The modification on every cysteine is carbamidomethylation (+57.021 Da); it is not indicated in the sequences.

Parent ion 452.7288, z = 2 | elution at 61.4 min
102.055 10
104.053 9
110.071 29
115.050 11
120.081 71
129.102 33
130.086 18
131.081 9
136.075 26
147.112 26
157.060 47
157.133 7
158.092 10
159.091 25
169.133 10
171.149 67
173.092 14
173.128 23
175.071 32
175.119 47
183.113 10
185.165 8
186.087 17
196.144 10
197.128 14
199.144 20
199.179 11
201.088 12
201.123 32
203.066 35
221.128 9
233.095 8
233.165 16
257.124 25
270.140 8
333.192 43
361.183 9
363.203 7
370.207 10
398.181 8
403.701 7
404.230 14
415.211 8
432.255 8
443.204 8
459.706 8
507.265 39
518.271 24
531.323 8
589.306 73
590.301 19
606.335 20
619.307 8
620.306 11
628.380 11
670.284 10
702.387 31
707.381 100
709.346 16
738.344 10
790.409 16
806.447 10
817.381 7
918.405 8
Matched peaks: 147.112 -> y1 +K, 333.192 -> y2 +W, 404.230 -> y3 +A, 518.271 -> y4 +N, 589.306 -> y5 +A, 702.387 -> y6 +I, 203.066 -> b2 +SD, 129.102 -> y1-H2O, 130.086 -> y1-NH3, 175.071 -> a2, 257.124 -> internal ANA, 370.207 -> internal IANA, 443.204 -> internal ANAW, 159.091 -> imm(W)
Top hit: SDIANAWK
How sure: confident
PTMs: none
Calculated mass: 903.4450 Da
Error: -2.2 ppm
Explained intensity: 30%
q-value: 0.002
Observed mass: 903.443 Da

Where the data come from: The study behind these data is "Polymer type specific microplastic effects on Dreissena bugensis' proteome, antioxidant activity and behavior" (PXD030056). Sample species: Dreissena rostriformis bugensis. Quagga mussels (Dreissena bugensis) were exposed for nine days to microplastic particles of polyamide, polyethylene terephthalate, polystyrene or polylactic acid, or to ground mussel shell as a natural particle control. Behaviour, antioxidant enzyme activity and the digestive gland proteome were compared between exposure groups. The sample: material: digestive gland. Peptides were produced with trypsin as the protease. What were the spectra measured on? Q Exactive HF-X.